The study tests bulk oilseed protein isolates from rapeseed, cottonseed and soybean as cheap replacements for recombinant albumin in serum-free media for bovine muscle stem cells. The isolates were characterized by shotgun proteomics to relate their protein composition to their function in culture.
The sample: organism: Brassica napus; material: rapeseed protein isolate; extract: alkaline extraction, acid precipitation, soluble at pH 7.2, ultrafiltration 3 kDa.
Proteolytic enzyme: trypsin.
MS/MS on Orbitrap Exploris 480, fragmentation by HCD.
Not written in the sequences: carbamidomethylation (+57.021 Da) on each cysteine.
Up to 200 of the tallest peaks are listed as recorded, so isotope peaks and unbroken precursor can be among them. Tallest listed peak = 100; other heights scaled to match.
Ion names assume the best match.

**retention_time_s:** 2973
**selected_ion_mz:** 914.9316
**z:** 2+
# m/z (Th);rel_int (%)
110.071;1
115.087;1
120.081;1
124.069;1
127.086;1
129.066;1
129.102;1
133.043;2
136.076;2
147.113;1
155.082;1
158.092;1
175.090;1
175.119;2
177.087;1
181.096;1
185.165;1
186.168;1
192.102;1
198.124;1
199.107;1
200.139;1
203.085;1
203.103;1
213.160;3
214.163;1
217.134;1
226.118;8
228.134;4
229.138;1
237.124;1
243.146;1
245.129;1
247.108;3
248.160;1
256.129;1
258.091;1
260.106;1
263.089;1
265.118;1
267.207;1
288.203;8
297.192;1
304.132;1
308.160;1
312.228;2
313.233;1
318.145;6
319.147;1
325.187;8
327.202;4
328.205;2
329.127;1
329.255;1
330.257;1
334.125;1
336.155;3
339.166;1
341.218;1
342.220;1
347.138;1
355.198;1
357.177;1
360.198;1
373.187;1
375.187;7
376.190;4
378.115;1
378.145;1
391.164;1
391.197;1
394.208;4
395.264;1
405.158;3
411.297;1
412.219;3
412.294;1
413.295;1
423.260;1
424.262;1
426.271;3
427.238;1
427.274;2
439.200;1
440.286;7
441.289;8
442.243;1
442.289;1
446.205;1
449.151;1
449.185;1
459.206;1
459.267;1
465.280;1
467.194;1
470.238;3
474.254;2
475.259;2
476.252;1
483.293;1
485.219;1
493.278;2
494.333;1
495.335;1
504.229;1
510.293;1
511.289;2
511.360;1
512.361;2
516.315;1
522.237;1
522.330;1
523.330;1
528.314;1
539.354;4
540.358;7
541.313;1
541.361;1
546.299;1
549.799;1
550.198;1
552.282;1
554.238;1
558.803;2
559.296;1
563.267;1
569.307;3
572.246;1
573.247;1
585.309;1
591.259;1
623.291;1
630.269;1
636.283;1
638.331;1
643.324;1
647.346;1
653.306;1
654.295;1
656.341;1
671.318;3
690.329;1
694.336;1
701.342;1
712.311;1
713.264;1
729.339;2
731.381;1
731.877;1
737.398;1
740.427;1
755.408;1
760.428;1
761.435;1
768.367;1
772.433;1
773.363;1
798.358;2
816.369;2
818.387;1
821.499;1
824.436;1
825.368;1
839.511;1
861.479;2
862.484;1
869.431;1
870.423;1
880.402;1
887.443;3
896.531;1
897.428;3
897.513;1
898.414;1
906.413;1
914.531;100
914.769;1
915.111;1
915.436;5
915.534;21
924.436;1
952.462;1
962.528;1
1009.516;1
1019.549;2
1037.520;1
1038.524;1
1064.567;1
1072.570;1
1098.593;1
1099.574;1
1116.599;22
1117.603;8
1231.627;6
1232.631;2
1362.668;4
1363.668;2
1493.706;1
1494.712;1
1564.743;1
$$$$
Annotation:
- 175.119: y1
- 360.198: y3
- 459.267: y4
- 546.299: y5
- 647.346: y6
- 760.428: y7
- 861.479: y8
- 962.528: y9
- 1019.549: y10
- 1116.599: y11
- 558.803: y11^2+
- 1231.627: y12
- 1362.668: y13
- 1493.706: y14
- 1564.743: y15
- 265.118: b2
- 336.155: b3
- 467.194: b4
- 713.264: b6
- 158.092: y1-17
- 442.243: y4-17
- 1098.593: y11-18
- 1099.574: y11-17
- 549.799: y11-18^2+
- 247.108: b2-18
- 318.145: b3-18
- 449.185: b4-18
- 237.124: a2
- 308.160: a3
- 439.200: a4
- 906.413: prec-17^2+
- 256.129: internal PGT
- 304.132: internal TAM
- 334.125: internal AMM
- 357.177: internal PGTT
- 378.115: internal MMD
- 449.151: internal AMMD
- 136.076: Y immonium
- 319.147: b3-18 isotope
- 761.435: y7 isotope
- 862.484: y8 isotope
- 1117.603: y11 isotope
- 1232.631: y12 isotope
- 1363.668: y13 isotope
- 1494.712: y14 isotope
Best match: YTAMMDPGTTLTSVNAR
Probability: 0.99
PTMs: none | Molecular formula: C76H125N21O27S2 | Share of listed intensity explained: 21% | Bonds covered: 14 of 16 | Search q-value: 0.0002